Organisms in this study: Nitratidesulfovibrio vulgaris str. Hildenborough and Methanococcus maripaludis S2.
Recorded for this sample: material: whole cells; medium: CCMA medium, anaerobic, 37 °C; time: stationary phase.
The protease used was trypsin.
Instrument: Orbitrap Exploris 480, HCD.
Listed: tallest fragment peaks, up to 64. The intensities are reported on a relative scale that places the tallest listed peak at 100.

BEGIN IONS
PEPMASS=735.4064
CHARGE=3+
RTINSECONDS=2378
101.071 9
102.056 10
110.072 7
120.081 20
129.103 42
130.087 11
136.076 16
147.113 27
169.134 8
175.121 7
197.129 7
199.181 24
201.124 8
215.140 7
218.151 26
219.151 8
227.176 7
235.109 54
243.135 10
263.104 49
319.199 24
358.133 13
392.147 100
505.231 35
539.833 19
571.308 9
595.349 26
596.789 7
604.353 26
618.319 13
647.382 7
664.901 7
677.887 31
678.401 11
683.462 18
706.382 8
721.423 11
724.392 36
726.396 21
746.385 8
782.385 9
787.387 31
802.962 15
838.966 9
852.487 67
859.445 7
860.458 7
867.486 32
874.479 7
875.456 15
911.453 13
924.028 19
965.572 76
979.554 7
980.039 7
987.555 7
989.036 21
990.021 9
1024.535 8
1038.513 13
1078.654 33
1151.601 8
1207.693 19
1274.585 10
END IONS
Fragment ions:
175.121  y1 +R
746.385  y6
874.479  y7 +K
987.555  y8 +L
664.901  y11^2 +VNK
721.423  y12^2 +I
802.962  y13^2 +Y
867.486  y14^2 +E
924.028  y15^2 +I
358.133  b3 +NDQ
979.554  y16-NH3^2
101.071  imm(Q)
102.056  imm(E)
136.076  imm(Y)
Putative IDs:
- NDQIEYIVNKLKEQINSR, 0.90
PTMs: none
Calculated mass: 2203.1597 Da
Intensity explained: 14%
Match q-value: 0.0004
Measured neutral mass: 2203.197 Da
Stretches of unproven order: N1-Q3, V8-K10, E13-S17
Probably co-isolated: DFEILKEYLTAK, 2+, precursor 735.41. Ions: y1 147.113, y2 218.151, b2 263.104, y3 319.199, b3 392.147, b4 505.231, y5 595.349, b5 618.319, y6 724.392, y7 852.487, b7 875.456, y8 965.572, b8 1038.513, y9 1078.654, b9 1151.601, y10 1207.693